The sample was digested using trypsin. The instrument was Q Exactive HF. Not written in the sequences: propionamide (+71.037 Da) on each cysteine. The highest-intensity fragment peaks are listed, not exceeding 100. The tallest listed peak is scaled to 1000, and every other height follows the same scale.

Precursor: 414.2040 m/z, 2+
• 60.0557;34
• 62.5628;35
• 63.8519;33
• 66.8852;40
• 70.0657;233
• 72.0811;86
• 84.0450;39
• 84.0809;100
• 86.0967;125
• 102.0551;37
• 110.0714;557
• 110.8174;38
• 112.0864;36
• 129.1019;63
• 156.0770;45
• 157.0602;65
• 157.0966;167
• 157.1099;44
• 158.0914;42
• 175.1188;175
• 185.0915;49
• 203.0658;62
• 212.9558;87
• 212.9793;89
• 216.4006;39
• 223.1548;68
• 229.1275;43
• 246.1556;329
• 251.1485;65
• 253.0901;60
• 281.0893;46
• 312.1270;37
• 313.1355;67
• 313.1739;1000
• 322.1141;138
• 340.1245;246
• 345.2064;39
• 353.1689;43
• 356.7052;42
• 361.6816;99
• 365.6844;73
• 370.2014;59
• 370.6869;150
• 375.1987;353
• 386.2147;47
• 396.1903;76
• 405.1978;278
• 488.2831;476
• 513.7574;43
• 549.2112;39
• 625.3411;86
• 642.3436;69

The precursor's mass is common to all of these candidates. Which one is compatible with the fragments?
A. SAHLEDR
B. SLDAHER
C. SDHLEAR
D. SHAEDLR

Answer C: SDHLEAR. In terms of matched b and y ions, the counts are 2 for A, 2 for B, 9 for C and 2 for D.

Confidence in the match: 99%
Assigned peaks:
175.12	y1
246.16	y2
375.20	y3
488.28	y4
625.34	y5
313.17	y5(2+)
370.69	y6(2+)
203.07	b2
340.12	b3
157.11	y1-H2O
158.09	y1-NH3
229.13	y2-NH3
361.68	y6-H2O(2+)
322.11	b3-H2O
312.13	a3
405.20	parent-H2O(2+)
223.15	HL-CO internal
251.15	HL internal
84.05	E-H2O immonium
86.10	L/I immonium
102.06	E immonium
110.07	H immonium
112.09	R-NH3 immonium